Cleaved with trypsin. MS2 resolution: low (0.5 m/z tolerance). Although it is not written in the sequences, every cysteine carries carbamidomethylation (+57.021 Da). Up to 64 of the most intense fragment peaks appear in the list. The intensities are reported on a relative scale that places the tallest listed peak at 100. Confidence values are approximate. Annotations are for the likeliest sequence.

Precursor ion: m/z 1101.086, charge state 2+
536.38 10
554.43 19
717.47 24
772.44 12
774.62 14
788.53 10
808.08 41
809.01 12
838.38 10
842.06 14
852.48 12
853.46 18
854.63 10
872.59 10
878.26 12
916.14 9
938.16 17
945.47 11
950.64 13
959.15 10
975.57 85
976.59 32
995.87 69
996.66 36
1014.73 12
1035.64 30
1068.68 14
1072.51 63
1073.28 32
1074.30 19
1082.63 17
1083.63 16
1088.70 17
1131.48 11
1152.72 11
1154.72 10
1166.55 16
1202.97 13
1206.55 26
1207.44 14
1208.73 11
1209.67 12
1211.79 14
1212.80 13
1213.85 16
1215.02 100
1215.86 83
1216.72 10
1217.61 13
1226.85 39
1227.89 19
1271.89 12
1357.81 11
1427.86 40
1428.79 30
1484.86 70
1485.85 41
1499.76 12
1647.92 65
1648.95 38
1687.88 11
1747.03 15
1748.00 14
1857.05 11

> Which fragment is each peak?
m/z 975.57: y9+
m/z 1088.70: y10+
m/z 1217.61: y11+
m/z 1427.86: y13+
m/z 1484.86: y14+
m/z 1647.92: y15+
m/z 1747.03: y16+
m/z 938.16: y17++
m/z 554.43: b5+
m/z 717.47: b6+
m/z 774.62: b7+
m/z 1226.85: b11+
m/z 1857.05: b17+
m/z 1208.73: b11-H2O+
m/z 976.59: y9+ M+1
m/z 1227.89: b11+ M+1
m/z 1428.79: y13+ M+1
m/z 1485.85: y14+ M+1
m/z 1648.95: y15+ M+1
m/z 1748.00: y16+ M+1

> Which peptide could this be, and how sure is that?
1. VINKVYGPIEIPCTGSQPTK [near certain, 99%]

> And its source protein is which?
Peptidase M11 gametolysin domain-containing protein (CHLRE_06g278165v5, A0A2K3DP12), residues 301 to 320.

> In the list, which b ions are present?
b5, b6, b7, b11 and b17.

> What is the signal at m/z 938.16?
The ion y17++ gives the peak at m/z 938.16; it corresponds to the last 17 residues (KVYGPIEIPCTGSQPTK), charge 2+.

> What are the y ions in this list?
y9, y10, y11, y13, y14, y15, y16 and y17.